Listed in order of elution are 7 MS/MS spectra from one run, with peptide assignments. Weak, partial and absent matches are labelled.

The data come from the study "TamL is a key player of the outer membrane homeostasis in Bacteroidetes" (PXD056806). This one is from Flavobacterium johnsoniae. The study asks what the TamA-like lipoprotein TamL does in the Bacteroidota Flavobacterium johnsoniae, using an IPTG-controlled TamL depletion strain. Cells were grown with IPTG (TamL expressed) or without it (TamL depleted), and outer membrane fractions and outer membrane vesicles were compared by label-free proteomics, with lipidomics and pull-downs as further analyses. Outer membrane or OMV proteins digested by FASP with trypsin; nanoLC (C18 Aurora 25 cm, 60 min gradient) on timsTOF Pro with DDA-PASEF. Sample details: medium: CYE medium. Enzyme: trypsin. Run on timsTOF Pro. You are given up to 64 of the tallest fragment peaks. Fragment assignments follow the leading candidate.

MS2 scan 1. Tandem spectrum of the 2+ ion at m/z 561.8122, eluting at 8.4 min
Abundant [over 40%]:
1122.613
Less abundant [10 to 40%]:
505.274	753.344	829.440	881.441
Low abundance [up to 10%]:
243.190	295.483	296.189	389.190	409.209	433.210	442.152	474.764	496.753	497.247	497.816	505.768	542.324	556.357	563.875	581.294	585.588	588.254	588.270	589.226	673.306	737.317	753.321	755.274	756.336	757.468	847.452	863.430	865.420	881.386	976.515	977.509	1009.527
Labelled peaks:
mz,ion
409.209,y3 +DFK
581.294,y5 +TA
753.344,y7 +GD
881.441,y8 +K
1009.527,y9 +K
505.274,y9^2
542.324,b5
829.440,b8 +TAD
976.515,b9 +F
863.430,y8-H2O
496.753,y9-NH3^2
1122.613,p
Hits: {"LKKGDTADFK": "confident, 99%"}
Elemental formula: C50H83N13O16
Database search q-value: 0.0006

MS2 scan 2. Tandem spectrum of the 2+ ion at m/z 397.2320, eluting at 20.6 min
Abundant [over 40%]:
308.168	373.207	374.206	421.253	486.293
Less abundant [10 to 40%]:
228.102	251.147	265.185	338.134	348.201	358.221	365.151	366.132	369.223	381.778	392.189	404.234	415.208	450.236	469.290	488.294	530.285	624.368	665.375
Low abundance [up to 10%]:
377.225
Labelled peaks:
mz,ion
373.207,y3 +PEK
486.293,y4 +L
308.168,b3 +GLH
421.253,b4 +L
348.201,internal-HLP
Hits: {"GLHLPEK": "leaning, 75%", "another sequence or form": "doubtful, 25%"}

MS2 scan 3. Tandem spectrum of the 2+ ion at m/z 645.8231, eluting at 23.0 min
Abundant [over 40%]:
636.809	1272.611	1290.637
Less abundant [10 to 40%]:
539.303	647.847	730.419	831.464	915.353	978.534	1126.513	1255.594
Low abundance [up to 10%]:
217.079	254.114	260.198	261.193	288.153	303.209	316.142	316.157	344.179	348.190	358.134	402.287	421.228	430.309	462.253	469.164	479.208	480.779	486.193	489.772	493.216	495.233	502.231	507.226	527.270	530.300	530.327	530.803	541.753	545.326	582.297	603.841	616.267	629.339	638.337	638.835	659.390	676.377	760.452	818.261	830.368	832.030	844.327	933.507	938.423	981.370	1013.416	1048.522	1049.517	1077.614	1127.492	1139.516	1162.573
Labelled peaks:
mz,ion
260.198,y2 +LK
430.309,y4 +AV
545.326,y5 +D
676.377,y6 +M
933.507,y8 +EK
1048.522,y9 +D
1162.573,y10 +N
358.134,b3 +QND
469.164,b4-H2O
844.327,b7-NH3
915.353,b8-NH3
1013.416,b9-H2O
507.226,b9-H2O^2
1126.513,b10-H2O
1127.492,b10-NH3
636.809,p-H2O^2
1290.637,p
1049.517,y9 isotope
Hits: {"QNDEKMDAVLK": "confident, 99%"}
Elemental formula: C53H91N15O20S
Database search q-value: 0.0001

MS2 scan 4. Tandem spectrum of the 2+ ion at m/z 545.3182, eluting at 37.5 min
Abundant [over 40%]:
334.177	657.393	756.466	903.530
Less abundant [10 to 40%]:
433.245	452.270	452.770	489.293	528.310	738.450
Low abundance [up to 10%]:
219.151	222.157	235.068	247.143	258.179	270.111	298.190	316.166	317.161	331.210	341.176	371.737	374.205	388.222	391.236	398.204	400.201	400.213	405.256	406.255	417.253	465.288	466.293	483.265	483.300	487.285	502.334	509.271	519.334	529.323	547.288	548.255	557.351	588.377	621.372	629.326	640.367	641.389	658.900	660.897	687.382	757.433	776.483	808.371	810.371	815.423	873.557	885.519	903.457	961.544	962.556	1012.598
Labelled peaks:
mz,ion
487.285,y4
657.393,y6 +IG
756.466,y7 +V
903.530,y8 +F
452.270,y8^2
334.177,b3 +SVF
433.245,b4 +V
815.423,b8
258.179,y2-NH3
640.367,y6-NH3
738.450,y7-H2O
885.519,y8-H2O
316.166,b3-H2O
528.310,b5-H2O
219.151,internal-VF-CO
247.143,internal-VF
270.111,internal-GPD
398.204,internal-GPDK
Hits: {"SVFVIGPDKK": "confident, 99%"}
Elemental formula: C51H84N12O14
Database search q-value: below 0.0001

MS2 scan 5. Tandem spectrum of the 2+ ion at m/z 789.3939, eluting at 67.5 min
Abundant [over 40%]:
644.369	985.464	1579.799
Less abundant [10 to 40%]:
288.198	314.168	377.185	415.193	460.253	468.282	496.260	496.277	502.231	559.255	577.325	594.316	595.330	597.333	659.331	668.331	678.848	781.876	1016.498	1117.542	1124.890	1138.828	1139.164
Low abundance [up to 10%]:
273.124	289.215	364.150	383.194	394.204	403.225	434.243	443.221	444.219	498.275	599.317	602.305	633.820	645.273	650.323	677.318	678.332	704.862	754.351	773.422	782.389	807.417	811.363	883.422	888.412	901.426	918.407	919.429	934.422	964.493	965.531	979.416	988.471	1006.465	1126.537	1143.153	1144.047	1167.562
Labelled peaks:
mz,ion
288.198,y2 +LR
403.225,y3 +D
460.253,y4 +G
644.369,y6 +AL
773.422,y7 +E
1016.498,y9 +DQ
1117.542,y10 +T
668.331,y12^2 +AF
314.168,b3 +EIA
677.318,b6 +FTD
934.422,b8 +QE
659.331,y12-H2O^2
443.221,b4-H2O
364.150,internal-FTD
Hits: {"EIAFTDQEALGDLR": "confident, 99%"}
Elemental formula: C68H108N18O25
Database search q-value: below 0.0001
Protein: HTH cro/C1-type domain-containing protein (SAMN05444388_101172, A0A1M5FYR8)
Location: 195-208

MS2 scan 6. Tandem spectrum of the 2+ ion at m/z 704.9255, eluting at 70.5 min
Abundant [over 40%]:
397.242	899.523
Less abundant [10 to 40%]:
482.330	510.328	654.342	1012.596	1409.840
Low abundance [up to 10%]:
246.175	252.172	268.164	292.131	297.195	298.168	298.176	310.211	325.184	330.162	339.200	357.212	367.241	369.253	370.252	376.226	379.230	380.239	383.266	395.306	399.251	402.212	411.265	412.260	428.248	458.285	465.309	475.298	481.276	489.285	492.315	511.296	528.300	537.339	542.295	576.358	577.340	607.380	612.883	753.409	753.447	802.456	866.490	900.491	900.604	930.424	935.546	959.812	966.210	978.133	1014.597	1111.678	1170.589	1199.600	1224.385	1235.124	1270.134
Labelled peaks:
mz,ion
802.456,y8
899.523,y9 +P
1012.596,y10 +I
1111.678,y11 +V
612.883,y12^2 +I
298.176,b3 +SPI
397.242,b4 +V
510.328,b5 +I
607.380,b6 +P
935.546,b10
357.212,y3-H2O
379.230,b4-H2O
492.315,b5-H2O
482.330,a5
310.211,internal-PIV
325.184,internal-PAGV
330.162,internal-TVE
339.200,internal-IPAG
Hits: {"SPIVIPAGVTVEVK": "fairly confident, 90%"}
Elemental formula: C65H113N15O19
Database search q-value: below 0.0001
Protein: Large ribosomal subunit protein uL6 (rplF, A5FN06)
Location: 7-20

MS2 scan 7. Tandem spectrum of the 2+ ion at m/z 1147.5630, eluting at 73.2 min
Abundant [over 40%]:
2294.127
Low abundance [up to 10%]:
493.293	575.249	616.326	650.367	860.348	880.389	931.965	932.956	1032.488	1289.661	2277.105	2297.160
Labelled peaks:
mz,ion
650.367,y6
931.965,y17^2
2294.127,p
Hits: {"LGNFMNSEIIGHETTSAFGIR": "tentative, 60%", "another sequence or form": "tentative, 40%"}